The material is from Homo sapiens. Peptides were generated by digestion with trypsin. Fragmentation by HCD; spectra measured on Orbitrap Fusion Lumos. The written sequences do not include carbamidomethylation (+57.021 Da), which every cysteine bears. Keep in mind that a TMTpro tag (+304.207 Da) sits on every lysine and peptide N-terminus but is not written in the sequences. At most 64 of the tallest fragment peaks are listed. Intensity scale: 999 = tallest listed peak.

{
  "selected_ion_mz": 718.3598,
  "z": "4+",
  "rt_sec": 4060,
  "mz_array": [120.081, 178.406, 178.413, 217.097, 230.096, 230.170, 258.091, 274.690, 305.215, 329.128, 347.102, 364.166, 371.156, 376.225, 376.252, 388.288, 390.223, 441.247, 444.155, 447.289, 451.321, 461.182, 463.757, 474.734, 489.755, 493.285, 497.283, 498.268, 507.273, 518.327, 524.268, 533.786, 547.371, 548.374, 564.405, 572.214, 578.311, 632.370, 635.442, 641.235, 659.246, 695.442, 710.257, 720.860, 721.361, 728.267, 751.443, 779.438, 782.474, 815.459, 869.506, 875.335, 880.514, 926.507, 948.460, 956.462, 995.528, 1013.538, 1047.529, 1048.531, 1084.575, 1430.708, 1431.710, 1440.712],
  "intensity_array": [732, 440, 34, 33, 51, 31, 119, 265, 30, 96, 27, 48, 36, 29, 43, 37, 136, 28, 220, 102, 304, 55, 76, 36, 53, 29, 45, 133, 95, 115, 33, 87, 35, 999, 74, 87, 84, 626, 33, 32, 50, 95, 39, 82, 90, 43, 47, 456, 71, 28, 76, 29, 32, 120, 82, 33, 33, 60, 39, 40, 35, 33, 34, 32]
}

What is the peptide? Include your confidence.
AAANFFSASCVPCADQSSFPK 0.99

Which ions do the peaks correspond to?
120.081: Imm-F, 230.096: PC-CO internal, 258.091: PC internal, 274.690: y2^2, 305.215: intact tag, 329.128: PCA internal, 347.102: CAD internal, 376.252: b1, 444.155: PCAD internal, 447.289: b2, 451.321: y1, 518.327: b3, 548.374: y2, 572.214: PCADQ internal, 632.370: b4, 659.246: PCADQS internal, 695.442: y3, 720.860: y10^2, 721.361: y10^2 isotope, 751.443: a5, 779.438: b5, 782.474: y4, 869.506: y5, 926.507: b6, 995.528: b7-H2O, 1013.538: b7, 1084.575: b8, 1430.708: b11, 1431.710: b11 isotope, 1440.712: y10

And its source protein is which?
Serotransferrin (TF, Q29443, Bos taurus), residues 167 to 187.

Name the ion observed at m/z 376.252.
The peak at m/z 376.252 is assigned to b1, which represents the first residue (A), charge 1+.

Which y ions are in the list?
y1, y2, y3, y4, y5 and y10.